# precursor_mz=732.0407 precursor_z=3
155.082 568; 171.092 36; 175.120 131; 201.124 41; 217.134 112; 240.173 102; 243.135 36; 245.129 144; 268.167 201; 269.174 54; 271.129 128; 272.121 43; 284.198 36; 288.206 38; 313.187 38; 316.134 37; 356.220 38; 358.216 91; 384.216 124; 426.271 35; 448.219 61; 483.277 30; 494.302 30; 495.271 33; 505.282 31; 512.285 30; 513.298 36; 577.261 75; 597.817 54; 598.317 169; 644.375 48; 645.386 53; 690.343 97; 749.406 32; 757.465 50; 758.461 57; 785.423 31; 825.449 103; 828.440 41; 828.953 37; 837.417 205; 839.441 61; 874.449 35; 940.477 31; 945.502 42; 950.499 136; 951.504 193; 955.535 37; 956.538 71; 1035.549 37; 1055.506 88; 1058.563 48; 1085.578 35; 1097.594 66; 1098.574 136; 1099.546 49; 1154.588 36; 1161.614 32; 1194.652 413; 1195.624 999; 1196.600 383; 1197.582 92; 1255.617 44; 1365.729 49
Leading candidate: [+27.9949]-EILVGDVGQTVDDPYATFVK 40%; else other 60%
Annotated peaks: 494.30 y4, 825.45 y7 +PYA, 940.48 y8 +D, 1055.51 y9 +D, 1154.59 y10 +V, 1255.62 y11 +T, 271.13 b2 +[+27.9949]-EI, 384.22 b3 +L, 483.28 b4 +V, 243.14 a2, 356.22 a3

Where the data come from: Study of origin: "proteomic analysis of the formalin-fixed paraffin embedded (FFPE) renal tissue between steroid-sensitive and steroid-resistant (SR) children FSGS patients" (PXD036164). Sample from Homo sapiens. Experimental condition: material: kidney biopsy, formalin-fixed paraffin-embedded; clinical group: focal segmental glomerulosclerosis (children). The sample was digested using trypsin. Instrument: Q Exactive HF (fragmentation by HCD).